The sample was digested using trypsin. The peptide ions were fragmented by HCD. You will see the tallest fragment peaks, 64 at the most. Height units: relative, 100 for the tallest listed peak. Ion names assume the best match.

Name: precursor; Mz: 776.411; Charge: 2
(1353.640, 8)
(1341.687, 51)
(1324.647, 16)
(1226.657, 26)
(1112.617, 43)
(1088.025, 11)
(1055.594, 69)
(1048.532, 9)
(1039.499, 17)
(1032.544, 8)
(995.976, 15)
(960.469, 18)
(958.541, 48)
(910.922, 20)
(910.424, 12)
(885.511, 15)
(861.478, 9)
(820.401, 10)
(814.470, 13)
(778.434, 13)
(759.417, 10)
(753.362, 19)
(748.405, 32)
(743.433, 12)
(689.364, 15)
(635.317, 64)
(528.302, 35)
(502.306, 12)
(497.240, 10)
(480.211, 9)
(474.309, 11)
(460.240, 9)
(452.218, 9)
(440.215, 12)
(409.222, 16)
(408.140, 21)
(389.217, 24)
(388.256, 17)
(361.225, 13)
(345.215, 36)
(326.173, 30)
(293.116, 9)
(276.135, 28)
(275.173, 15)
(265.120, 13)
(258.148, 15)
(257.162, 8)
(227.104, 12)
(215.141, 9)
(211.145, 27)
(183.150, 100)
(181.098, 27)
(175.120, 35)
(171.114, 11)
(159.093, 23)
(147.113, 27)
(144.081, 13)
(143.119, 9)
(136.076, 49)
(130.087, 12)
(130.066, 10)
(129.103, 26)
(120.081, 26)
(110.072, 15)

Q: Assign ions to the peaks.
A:
a2+	183.150
y9+	1055.594
y5+	635.317
y12+	1341.687
immonium Y	136.076
y8+	958.541
y10+	1112.617
y1+	175.120
y9++	528.302
y6+	748.405
b3+	326.173
b2+	211.145
y11+	1226.657
y3+	409.222
internal-PE	227.104
b4+	440.215
b5+	497.240
b5-NH3+	480.211

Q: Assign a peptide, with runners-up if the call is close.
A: PIDNGPPILPEAYR
Est. probability: 99%

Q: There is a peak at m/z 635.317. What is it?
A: Peak m/z 635.317 -> y5+: the last 5 residues (PEAYR), charge 1+.